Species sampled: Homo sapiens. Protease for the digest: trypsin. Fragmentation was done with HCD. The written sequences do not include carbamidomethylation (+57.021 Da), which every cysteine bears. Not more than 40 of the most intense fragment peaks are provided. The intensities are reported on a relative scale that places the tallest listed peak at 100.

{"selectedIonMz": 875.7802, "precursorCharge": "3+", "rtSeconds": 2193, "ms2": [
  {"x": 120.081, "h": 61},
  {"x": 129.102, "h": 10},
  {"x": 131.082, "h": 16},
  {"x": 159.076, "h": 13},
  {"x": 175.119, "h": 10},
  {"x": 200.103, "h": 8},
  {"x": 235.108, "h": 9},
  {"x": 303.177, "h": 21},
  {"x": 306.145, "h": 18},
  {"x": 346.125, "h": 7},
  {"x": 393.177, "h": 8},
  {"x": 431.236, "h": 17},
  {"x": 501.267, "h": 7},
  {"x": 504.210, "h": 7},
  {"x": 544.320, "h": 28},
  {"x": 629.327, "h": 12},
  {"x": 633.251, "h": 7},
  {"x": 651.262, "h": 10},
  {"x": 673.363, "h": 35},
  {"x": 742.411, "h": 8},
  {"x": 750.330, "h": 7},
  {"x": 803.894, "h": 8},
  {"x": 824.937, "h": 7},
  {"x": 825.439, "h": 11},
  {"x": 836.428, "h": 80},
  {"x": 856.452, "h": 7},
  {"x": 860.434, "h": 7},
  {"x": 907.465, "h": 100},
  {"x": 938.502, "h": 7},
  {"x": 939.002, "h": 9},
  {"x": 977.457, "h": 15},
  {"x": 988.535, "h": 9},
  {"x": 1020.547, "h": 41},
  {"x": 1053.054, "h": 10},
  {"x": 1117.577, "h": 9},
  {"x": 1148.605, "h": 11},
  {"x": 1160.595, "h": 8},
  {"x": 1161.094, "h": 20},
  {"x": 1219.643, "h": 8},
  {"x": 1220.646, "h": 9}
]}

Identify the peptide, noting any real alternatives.
- SAFSEEVNIKTAEAQLAYELQGAR	0.99

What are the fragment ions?
175.119 is y1 | 303.177 is y3 | 431.236 is y4 | 544.320 is y5 | 673.363 is y6 | 836.428 is y7 | 907.465 is y8 | 1020.547 is y9 | 1148.605 is y10 | 1219.643 is y11 | 824.937 is y15++ | 938.502 is y17++ | 1160.595 is y21++ | 159.076 is b2 | 306.145 is b3 | 393.177 is b4 | 651.262 is b6 | 750.330 is b7 | 977.457 is b9 | 504.210 is b5-H2O | 633.251 is b6-H2O | 131.082 is a2 | 200.103 is int. AQ | 235.108 is int. FS | 346.125 is int. SEE | 120.081 is imm. F | 825.439 is y15++ 13C | 939.002 is y17++ 13C | 1161.094 is y21++ 13C | 1220.646 is y11 13C